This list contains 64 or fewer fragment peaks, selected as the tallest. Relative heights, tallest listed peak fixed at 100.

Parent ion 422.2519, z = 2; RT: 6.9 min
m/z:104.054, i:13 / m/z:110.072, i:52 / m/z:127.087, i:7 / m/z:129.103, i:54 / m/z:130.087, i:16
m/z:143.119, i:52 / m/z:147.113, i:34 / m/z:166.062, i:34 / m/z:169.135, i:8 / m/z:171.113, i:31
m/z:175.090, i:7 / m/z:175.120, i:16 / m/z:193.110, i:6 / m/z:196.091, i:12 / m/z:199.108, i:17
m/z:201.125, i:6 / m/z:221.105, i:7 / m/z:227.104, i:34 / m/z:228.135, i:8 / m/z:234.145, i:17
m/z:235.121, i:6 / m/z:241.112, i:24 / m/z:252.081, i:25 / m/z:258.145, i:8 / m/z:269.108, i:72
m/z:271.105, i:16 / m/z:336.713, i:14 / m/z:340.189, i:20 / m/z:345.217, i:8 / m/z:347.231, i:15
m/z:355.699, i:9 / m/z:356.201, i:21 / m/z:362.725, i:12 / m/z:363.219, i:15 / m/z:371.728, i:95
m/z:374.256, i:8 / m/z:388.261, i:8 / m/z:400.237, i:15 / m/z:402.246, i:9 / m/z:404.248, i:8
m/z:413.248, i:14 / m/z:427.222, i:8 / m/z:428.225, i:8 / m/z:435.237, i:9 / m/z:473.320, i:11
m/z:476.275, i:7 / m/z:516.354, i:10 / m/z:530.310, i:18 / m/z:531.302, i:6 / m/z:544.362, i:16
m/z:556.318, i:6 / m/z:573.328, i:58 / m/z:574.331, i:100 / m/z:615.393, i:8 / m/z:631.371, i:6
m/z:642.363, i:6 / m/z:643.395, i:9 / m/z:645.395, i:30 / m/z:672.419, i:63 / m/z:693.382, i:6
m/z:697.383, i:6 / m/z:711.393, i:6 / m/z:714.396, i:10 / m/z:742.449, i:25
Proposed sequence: TPEKIQK (confidence 99%)
Mods: none | Molecular formula: C37H66N10O12 | Monoisotopic mass: 842.4862 Da | Mass error: +3.6 ppm | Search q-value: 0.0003 | Precursor neutral mass: 842.489 Da | Stretches of unproven order: I5-Q6
Peaks accounted for: 129.103 y1-H2O; 130.087 y1-NH3; 147.113 y1; 171.113 a2; 199.108 b2; 258.145 y2-NH3; 362.725 y6-H2O(2+); 363.219 y6-NH3(2+); 371.728 y6(2+); 388.261 y3; 413.248 prec-H2O(2+); 516.354 y4; 645.395 y5; 742.449 y6

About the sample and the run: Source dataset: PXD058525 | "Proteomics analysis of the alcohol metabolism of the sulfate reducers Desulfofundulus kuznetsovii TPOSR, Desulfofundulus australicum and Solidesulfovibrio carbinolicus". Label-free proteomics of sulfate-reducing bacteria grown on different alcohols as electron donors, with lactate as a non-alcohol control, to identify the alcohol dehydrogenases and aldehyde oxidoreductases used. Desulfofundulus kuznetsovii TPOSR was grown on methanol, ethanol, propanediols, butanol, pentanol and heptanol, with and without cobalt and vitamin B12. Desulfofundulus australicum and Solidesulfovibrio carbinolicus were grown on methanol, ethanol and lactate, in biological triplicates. Recorded for this sample: material: cells; genotype: wild type; treatment: electron donor: ethanol; dose: 20 mM; medium: sulfate basal medium with cobalt and vitamin B12; time: mid-exponential phase. Proteins were proteolysed with trypsin. MS/MS on Orbitrap Exploris 480, fragmentation by HCD.